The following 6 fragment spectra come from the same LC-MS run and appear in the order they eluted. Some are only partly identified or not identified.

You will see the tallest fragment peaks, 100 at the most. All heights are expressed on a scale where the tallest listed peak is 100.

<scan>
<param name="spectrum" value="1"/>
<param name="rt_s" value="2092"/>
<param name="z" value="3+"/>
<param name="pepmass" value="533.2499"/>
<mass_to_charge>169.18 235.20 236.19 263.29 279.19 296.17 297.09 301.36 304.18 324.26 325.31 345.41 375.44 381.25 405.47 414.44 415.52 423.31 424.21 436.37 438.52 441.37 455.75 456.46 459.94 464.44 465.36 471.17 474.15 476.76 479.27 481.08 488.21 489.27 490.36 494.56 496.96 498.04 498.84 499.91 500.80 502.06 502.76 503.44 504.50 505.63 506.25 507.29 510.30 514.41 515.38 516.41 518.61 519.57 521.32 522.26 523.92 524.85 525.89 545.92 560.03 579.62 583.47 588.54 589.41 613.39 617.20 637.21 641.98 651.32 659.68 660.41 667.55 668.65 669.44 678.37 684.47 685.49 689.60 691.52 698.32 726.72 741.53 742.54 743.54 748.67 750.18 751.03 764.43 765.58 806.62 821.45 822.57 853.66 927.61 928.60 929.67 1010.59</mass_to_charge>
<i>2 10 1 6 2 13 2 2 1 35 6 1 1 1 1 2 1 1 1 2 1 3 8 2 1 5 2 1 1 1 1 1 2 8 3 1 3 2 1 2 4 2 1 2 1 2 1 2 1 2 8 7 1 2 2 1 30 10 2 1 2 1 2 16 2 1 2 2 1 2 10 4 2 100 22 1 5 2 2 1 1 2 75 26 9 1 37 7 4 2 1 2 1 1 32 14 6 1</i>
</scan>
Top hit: VYC[Carbamidomethyl]GHEYTVNN[Deamidated]LK (prob. 0.75); alternatively VYC[Carbamidomethyl]GHEYTVN[Deamidated]NLK (prob. 0.20)
Positional isomers that this scan does not fully resolve.
Source protein: Hydroxyacylglutathione hydrolase, mitochondrial (Hagh, Q99KB8)
Location: 218-230
Precursor neutral mass: 1596.728 Da
Fragment assignments for the leading candidate: a2 = 235.20 | b2 = 263.29 | y4 = 489.27 | y4 M+1 = 490.36 | b8-H2O++ = 496.96 | y9++ = 560.03 | y5 or y10++ = 588.54 | y11-H2O++ = 659.68 | y11++ = 668.65 | y6 = 689.60 | y12++ = 750.18

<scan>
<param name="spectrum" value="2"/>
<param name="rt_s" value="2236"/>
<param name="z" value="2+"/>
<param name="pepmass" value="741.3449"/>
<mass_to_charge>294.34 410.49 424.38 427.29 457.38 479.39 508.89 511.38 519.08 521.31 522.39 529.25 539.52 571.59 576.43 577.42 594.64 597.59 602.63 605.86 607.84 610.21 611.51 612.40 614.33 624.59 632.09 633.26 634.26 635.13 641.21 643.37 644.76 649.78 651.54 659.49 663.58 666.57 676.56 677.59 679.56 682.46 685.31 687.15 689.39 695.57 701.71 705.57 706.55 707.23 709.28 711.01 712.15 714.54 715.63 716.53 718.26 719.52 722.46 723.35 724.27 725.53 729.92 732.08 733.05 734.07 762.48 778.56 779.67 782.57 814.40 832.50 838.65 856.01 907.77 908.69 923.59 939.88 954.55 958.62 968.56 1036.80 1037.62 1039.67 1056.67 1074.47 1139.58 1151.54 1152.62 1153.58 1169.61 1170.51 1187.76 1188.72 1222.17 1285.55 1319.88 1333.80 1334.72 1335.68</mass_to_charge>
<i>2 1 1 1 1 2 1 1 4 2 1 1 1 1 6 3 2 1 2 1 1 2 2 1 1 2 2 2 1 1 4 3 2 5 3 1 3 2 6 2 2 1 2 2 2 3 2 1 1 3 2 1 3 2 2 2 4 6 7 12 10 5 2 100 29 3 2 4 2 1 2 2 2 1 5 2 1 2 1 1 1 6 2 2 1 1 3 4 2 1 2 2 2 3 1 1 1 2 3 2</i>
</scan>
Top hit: EAEDEEEKNLFK with an M+1 precursor (prob. 0.99)
Matched intensity: 40%
Source protein: Translational activator of cytochrome c oxidase 1 (Taco1, Q8K0Z7)
Location: 217-228
Precursor neutral mass: 1480.675 Da (M+1 peak)
Fragment assignments: y2 = 294.34 | y8++ = 519.08 | y9++ = 576.43 | y10++ = 641.21 | y11++ = 676.56 | p-H2O++ = 732.08 | y6 = 778.56 | y6 M+1 = 779.67 | b7 = 832.50 | y7 = 907.77 | y7 M+1 = 908.69 | y8 = 1036.80 | y8 M+1 = 1037.62 | b10-NH3 = 1170.51

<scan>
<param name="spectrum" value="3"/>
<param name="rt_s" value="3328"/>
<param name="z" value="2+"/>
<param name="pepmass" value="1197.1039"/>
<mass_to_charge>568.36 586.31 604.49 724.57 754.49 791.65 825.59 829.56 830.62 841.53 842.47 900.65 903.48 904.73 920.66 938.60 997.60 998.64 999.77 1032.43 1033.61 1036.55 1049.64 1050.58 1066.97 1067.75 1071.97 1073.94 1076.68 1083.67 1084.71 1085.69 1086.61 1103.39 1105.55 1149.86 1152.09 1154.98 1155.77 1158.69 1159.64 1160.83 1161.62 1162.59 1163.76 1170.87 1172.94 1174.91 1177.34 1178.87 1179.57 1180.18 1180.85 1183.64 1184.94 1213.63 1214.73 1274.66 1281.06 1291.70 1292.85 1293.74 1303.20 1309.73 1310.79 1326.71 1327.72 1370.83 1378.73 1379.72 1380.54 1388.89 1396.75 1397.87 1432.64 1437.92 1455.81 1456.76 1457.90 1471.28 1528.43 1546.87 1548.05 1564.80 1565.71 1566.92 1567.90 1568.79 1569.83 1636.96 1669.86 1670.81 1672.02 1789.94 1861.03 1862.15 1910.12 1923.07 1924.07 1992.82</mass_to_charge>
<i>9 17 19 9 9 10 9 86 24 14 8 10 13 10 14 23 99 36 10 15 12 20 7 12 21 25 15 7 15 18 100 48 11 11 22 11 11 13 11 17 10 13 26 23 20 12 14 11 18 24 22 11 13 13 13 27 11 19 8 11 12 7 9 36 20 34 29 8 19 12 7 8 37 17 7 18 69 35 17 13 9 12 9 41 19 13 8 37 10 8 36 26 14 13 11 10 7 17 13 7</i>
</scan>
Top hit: IQNDGPVTIELESPAPGAASSDPK (prob. 0.99)
Matched intensity: 58%
Source protein: D-aminoacyl-tRNA deacylase 1 (Dtd1, Q9DD18)
Location: 135-158
Precursor neutral mass: 2392.193 Da
Fragment assignments: y6-H2O = 586.31 | y6 = 604.49 | b8 = 825.59 | y9 = 829.56 | y9 M+1 = 830.62 | y10 = 900.65 | b9 = 938.60 | y11 = 997.60 | y11 M+1 = 998.64 | b10-H2O = 1049.64 | b10-NH3 = 1050.58 | y22++ = 1076.68 | y12 = 1084.71 | y12 M+1 = 1085.69 | y13 = 1213.63 | y13 M+1 = 1214.73 | b12-H2O = 1291.70 | b12 = 1309.73 | b12 M+1 = 1310.79 | y14 = 1326.71 | y14 M+1 = 1327.72 | b13-H2O = 1378.73 | b13 = 1396.75 | b13 M+1 = 1397.87 | y15 = 1455.81 | y15 M+1 = 1456.76 | b15-H2O = 1546.87 | b15-H2O M+1 = 1548.05 | b15 = 1564.80 | b15 M+1 = 1565.71 | y16 = 1568.79 | y16 M+1 = 1569.83 | y17 = 1669.86 | y17 M+1 = 1670.81 | b18 = 1789.94 | b19 = 1861.03 | b19 M+1 = 1862.15 | y20 = 1923.07 | y20 M+1 = 1924.07

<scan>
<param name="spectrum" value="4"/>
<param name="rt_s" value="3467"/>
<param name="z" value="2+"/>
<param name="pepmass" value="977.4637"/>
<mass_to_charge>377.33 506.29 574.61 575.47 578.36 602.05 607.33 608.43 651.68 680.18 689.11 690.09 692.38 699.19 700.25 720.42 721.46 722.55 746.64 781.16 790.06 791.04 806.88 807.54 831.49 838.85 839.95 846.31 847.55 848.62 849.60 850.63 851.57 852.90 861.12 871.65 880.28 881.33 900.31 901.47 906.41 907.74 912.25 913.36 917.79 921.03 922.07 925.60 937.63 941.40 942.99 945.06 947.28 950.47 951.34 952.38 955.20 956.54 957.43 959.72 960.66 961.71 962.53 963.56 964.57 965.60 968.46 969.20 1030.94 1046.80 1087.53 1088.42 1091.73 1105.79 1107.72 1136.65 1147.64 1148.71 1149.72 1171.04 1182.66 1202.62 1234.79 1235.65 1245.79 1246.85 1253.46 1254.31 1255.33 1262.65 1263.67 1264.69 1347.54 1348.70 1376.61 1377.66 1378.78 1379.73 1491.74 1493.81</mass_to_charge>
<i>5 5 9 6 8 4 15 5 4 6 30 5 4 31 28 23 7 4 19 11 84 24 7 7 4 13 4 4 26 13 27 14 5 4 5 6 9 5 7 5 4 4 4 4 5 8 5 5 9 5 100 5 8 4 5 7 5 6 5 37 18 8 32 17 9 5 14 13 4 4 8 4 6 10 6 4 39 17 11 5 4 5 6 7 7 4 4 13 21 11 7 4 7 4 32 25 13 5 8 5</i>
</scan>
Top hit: LFDSN[Deamidated]NDGKLELTEMAR (prob. 0.90); alternatively LFDSNN[Deamidated]DGKLELTEMAR (prob. 0.10)
Positional isomers that this scan does not fully resolve.
Matched intensity: 43%
Source protein: Calbindin (Calb1, P12658)
Location: 153-169
Precursor neutral mass: 1952.913 Da
Fragment assignments for the leading candidate: y3 = 377.33 | y4 = 506.29 | y10++ = 574.61 | b5 = 578.36 | y5 = 607.33 | y5 M+1 = 608.43 | y12++ = 689.11 | b6 = 692.38 | y6 = 720.42 | y6 M+1 = 721.46 | y13++ = 746.64 | y14++ = 790.06 | y7-H2O = 831.49 | b8-H2O = 846.31 | y15++ = 847.55 | y7 = 849.60 | y7 M+1 = 850.63 | y8 = 962.53 | y8 M+1 = 963.56 | p-H2O++ = 968.46 | b10-H2O = 1087.53 | b10-H2O M+1 = 1088.42 | y10 = 1147.64 | y10 M+1 = 1148.71 | y11 = 1262.65 | y11 M+1 = 1263.67 | y12 = 1376.61 | y12 M+1 = 1377.66 | y13 = 1491.74

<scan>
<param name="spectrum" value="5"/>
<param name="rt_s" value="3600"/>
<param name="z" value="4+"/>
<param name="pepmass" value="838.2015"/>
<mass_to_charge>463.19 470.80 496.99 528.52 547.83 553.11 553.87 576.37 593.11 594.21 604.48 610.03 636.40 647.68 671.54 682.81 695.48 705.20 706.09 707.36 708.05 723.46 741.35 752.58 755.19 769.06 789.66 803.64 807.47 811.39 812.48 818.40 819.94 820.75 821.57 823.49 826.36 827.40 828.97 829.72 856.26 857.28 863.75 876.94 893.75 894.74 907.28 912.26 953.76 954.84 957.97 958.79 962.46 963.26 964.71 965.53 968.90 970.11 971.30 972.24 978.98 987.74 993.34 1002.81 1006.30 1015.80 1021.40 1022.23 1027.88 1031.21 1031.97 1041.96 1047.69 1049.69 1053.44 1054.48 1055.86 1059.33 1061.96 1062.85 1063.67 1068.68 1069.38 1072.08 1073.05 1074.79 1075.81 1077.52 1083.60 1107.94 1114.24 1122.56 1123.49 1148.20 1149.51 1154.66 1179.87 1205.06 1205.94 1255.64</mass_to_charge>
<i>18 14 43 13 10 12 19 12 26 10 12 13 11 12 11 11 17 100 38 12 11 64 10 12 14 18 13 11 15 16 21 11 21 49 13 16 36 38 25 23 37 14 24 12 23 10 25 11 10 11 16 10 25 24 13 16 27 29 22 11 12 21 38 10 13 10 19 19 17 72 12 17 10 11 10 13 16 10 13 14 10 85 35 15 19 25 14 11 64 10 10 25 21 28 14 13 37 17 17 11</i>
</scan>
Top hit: RRPTPATLVLTSDQSSPEIDEDRIPNSLLK with an M+1 precursor (prob. 0.98)
Matched intensity: 14%
Source protein: Protein phosphatase 1 regulatory subunit 1A (Ppp1r1a, Q9ERT9)
Location: 32-61
Precursor neutral mass: 3348.777 Da (M+1 peak)
Fragment assignments: b9++ = 496.99 | y6 = 671.54 | b13++ = 705.20 | b15++ = 812.48 | b16++ = 856.26 | y15++ = 863.75 | y19++ = 1072.08 | y20++ = 1122.56 | b22++ = 1205.06

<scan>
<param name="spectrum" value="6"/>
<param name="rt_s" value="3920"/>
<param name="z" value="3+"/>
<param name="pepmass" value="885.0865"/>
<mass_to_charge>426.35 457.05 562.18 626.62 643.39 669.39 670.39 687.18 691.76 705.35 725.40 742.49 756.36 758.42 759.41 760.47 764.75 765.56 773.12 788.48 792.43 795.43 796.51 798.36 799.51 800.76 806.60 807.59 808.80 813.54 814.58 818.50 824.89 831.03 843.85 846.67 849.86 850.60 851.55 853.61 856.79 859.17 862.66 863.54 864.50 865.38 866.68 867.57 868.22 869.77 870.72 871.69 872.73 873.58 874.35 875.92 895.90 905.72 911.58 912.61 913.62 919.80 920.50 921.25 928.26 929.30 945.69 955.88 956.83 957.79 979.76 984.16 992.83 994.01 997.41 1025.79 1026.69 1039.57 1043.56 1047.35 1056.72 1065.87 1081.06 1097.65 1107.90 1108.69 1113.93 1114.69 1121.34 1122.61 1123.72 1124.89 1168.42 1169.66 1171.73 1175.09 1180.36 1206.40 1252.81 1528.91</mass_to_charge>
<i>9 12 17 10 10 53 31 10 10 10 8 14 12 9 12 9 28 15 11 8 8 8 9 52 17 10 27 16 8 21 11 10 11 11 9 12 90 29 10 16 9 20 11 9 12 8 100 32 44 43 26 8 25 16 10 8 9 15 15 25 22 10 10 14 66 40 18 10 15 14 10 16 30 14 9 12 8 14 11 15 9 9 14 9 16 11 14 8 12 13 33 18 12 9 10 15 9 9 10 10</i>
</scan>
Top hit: IEGGN[Deamidated]GNVATQQNSLEQLEPDYFK with an M+1 precursor (prob. 0.25); alternatively IEGGN[Deamidated]GNVATQ[Deamidated]QNSLEQLEPDYFK (prob. 0.25); alternatively IEGGN[Deamidated]GN[Deamidated]VATQQNSLEQLEPDYFK (prob. 0.15); alternatively IEGGN[Deamidated]GNVATQQN[Deamidated]SLEQLEPDYFK (prob. 0.10)
Precursor neutral mass: 2652.238 Da (M+1 peak)
Fragment assignments for the leading candidate: b7 = 643.39 | y5 = 669.39 | b8-NH3 = 725.40 | b9-H2O = 795.43 | y6 = 798.36 | y6 M+1 = 799.51 | b9 = 813.54 | b9 M+1 = 814.58 | y14++ = 869.77 | y7 = 911.58 | y15++ = 920.50 | b18++ = 928.26 | b19++ = 992.83 | y8 = 1039.57 | b22++ = 1180.36

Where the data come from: Sample: Mus musculus. Recorded for this sample: run type: fraction series; material: brain; extract: whole proteome, in-gel tryptic digest; fraction: 10. The protease here was trypsin. Measured on LTQ Orbitrap (CID). The fragment scans are low resolution (about ±0.5 m/z).